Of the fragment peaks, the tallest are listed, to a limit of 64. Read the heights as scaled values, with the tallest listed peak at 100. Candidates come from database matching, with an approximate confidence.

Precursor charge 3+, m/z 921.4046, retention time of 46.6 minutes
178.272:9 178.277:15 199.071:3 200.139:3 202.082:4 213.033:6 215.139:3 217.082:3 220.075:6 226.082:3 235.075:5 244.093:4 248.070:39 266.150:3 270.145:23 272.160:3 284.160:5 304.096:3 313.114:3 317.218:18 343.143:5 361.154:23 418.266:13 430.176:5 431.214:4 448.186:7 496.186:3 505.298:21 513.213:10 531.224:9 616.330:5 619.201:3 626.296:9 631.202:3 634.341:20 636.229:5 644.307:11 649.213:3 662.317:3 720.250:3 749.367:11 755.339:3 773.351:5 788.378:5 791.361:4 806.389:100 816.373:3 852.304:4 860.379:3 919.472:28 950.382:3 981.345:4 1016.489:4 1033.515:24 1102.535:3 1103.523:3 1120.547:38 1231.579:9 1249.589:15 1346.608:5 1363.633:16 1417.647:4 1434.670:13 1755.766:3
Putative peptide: SC(+57.02)LSTIESESSM(+15.99)ANESNIGDESTK(+42.01)K
Chance of being right: 90%
PTMs: carbamidomethylation on C2, oxidation on M12 and acetylation on K24; Monoisotopic mass: 2761.1906 Da; Precursor mass error: +0.5 ppm; Intensity explained: 80%; Backbone bonds with an ion: 18 of 24; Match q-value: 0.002; Protein: Minichromosome maintenance protein 5 (MCM5, P29496); Location: 210-234; Organism: Saccharomyces cerevisiae; Observed mass: 2761.192 Da
Peak assignments: internal ES-H2O at 199.071, internal SN at 202.082, internal TI at 215.139, internal ES at 217.082, a2 at 220.075, internal NE-H2O at 226.082, internal SM(+15.99) at 235.075, internal NE at 244.093, b2 at 248.070, internal TK(+42.01) at 272.160, y2 at 317.218, b3-H2O at 343.143, b3 at 361.154, y3 at 418.266, b4-H2O at 430.176, internal STIE at 431.214, b4 at 448.186, y4 at 505.298, b5-H2O at 531.224, y5-H2O at 616.330, y5 at 634.341, b6-H2O at 644.307, b6 at 662.317, y6 at 749.367, b7-H2O at 773.351, y7-H2O at 788.378, b7 at 791.361, y7 at 806.389, b8-H2O at 860.379, y8 at 919.472, y9-NH3 at 1016.489, y9 at 1033.515, y10-H2O at 1102.535, y10-NH3 at 1103.523, y10 at 1120.547, y11-H2O at 1231.579, y11 at 1249.589, y12-NH3 at 1346.608, y12 at 1363.633, y13-NH3 at 1417.647, y13 at 1434.670, y16 at 1755.766

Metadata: Sample origin: Saccharomyces cerevisiae. Sample conditions: run type: fraction series; material: purified MCM2-7 double hexamer-Sld3/Sld7 protein complex; treatment: BS3 crosslinking; dose: 5 mM BS3; extract: tryptic peptides, size exclusion enriched crosslinked peptides; fraction: SEC fraction 9. Digested with trypsin. Spectra from Orbitrap Fusion Lumos.